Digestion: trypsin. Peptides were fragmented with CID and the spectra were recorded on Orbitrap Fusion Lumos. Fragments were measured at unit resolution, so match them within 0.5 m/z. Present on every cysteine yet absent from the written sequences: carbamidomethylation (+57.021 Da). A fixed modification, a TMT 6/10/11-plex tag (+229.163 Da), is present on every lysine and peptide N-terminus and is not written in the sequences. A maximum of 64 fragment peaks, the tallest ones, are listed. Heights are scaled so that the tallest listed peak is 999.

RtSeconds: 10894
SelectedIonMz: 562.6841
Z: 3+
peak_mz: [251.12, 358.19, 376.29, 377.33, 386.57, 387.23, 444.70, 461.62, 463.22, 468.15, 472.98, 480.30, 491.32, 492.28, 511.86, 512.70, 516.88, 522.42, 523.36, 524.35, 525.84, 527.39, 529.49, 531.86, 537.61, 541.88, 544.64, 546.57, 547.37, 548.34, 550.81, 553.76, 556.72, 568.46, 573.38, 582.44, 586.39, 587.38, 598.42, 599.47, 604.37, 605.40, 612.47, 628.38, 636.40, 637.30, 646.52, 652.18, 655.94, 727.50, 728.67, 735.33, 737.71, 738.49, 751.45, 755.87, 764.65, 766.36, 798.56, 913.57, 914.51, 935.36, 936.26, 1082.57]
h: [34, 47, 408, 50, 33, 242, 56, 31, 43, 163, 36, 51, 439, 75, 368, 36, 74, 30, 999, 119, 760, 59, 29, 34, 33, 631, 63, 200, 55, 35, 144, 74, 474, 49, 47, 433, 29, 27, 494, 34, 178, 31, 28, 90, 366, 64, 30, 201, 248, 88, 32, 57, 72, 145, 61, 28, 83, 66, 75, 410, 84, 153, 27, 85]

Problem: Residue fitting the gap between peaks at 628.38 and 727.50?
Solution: Between the peaks lies a gap of 99.12, matching valine (V), for which the residue mass is 99.07.

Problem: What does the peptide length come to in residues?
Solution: It contains 11 residues.

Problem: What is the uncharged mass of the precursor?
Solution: Evaluating 3 × (m/z − 1.00728) gives 1685.030 Da.

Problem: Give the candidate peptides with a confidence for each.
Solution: LITAVADHLFK
Match probability: 99%

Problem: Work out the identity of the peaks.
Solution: 376.29 = y1 | 377.33 = y1 isotope | 387.23 = y4++ | 444.70 = y5++ | 480.30 = y6++ | 523.36 = y2 | 524.35 = y2 isotope | 525.84 = b8++ | 529.49 = a3 | 556.72 = parent-H2O+++ | 582.44 = b9++ | 628.38 = b4 | 636.40 = y3 | 637.30 = y3 isotope | 655.94 = b10++ | 727.50 = b5 | 728.67 = b5 isotope | 798.56 = b6 | 913.57 = b7 | 914.51 = b7 isotope

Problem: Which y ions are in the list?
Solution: y1, y2, y3, y4, y5 and y6.

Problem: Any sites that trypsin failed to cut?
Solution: Count: 0.